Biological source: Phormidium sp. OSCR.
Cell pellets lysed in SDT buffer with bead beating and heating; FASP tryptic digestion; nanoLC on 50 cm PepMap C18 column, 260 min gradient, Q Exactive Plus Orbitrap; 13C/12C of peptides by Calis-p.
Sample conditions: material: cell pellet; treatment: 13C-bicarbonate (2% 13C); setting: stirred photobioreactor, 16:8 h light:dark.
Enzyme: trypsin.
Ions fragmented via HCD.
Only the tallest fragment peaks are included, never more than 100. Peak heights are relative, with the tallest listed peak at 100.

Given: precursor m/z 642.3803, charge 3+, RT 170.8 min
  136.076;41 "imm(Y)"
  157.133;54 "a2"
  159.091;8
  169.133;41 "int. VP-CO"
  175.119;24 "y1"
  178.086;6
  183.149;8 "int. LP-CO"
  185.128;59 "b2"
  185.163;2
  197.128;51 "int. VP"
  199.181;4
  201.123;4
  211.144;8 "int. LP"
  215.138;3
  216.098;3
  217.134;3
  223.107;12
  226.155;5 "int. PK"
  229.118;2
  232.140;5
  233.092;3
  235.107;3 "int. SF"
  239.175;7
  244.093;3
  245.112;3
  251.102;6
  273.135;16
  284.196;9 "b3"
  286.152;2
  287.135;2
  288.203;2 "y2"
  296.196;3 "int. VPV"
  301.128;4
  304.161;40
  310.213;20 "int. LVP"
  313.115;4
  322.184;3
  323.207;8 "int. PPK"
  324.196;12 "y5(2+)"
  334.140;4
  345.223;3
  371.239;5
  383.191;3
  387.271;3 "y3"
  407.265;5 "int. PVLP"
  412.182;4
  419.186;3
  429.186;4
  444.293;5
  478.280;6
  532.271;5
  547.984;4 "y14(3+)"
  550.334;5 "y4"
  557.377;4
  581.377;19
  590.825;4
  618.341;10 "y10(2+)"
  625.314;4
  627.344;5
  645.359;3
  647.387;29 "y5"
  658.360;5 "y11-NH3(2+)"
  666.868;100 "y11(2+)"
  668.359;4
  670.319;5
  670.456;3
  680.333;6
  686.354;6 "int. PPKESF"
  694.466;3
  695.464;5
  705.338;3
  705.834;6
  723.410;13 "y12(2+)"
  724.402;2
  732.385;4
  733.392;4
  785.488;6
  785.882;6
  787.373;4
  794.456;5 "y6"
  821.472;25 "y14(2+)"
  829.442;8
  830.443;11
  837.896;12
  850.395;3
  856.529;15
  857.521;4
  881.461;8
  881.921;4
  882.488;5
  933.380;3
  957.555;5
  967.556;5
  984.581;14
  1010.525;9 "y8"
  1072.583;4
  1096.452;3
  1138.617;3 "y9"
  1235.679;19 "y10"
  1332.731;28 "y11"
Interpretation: ALVPVLPPKESFPYVIR (almost certain, 99%)
Mods: none | Chemical formula: C94H149N21O22 | Neutral mass: 1924.119 Da | Order taken from the database: A1-L2, P4-V5, E10-S11